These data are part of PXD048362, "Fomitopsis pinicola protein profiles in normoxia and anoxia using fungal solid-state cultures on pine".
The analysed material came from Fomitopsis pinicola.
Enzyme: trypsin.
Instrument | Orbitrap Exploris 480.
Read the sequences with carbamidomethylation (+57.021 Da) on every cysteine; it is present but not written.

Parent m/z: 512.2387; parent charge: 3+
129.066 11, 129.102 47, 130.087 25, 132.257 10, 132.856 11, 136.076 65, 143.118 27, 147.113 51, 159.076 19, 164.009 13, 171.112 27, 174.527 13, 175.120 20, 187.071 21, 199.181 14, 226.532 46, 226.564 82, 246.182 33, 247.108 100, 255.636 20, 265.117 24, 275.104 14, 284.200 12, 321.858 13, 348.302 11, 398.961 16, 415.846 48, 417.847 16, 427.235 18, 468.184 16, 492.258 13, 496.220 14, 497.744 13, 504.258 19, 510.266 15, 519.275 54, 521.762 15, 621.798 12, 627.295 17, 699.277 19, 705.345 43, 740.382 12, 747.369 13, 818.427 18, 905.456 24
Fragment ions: {"y_1": 147.113, "y_2": 246.182, "y_5": 519.275, "y_7": 705.345, "y_8": 818.427, "y_9": 905.456, "y_10++": 521.762, "y_12++": 621.798, "y_1-H2O": 129.102, "y_1-NH3": 130.087, "b_2-H2O": 275.104, "b_6-H2O": 699.277, "a_2": 265.117, "immonium Y": 136.076}
Ranking:
* EYAEHSIGEGSEVK (prob. 99%)
Modifications: none | Elemental formula: C65H99N17O26 | Theoretical neutral mass: 1533.6947 Da | Error: -0.3 ppm | Intensity explained: 39% | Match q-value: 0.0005 | Protein: 2-isopropylmalate synthase (FOMPIDRAFT_1025911, S8F006) | Protein positions: 733-746 | Neutral mass: 1533.694 Da